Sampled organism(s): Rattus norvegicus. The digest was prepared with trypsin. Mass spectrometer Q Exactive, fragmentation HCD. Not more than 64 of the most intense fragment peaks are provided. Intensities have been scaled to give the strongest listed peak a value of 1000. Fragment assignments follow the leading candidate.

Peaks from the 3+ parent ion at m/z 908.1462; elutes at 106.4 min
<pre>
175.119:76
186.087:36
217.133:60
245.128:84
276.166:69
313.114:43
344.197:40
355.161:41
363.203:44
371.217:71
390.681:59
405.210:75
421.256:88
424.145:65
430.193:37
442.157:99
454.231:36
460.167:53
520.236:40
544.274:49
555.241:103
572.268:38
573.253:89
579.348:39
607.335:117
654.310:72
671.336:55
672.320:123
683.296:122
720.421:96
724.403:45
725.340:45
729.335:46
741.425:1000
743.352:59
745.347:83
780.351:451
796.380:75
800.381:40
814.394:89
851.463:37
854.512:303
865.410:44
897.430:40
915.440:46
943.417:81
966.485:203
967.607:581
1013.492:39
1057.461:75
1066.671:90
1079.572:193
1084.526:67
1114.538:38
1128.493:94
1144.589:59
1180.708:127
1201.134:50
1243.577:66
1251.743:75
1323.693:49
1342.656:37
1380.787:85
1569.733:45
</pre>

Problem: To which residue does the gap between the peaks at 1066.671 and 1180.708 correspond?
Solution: The peaks are 114.037 apart, matching asparagine (N) with residue mass 114.043.

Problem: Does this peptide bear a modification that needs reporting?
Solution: None.

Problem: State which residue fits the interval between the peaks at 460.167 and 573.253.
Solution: Here the gap is 113.086, a match for leucine or isoleucine (L/I) with its residue mass of 113.084.

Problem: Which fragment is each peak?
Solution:
- y1, 175.119
- internal AN, 186.087
- b4-18, 313.114
- internal PQE, 355.161
- y6^2+, 371.217
- internal TAQE, 430.193
- b5-18, 442.157
- internal PQEV, 454.231
- b5, 460.167
- b6-18, 555.241
- b6, 573.253
- b7-18, 654.310
- b7, 672.320
- y6-17, 724.403
- b8-18, 725.340
- y6, 741.425
- b8, 743.352
- b9-18, 796.380
- b9, 814.394
- y7, 854.512
- b10-18, 897.430
- b10, 915.440
- y9, 1066.671
- b12, 1114.538
- y10, 1180.708
- b13, 1243.577
- y11, 1251.743
- b14, 1342.656
- y12, 1380.787

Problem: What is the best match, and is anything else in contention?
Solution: EGGSEIVAATAQEVEANVLIPQEVLR - secure

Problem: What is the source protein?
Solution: Paternally-expressed gene 3 protein (Peg3, A0A8I5Y6D0), residues 1432 to 1457.

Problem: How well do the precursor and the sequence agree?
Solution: The calculated m/z comes out at 908.1468, for an error of -0.6 ppm.

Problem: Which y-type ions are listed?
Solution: y1, y6, y7, y9, y10, y11 and y12.

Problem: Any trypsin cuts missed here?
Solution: Zero missed sites.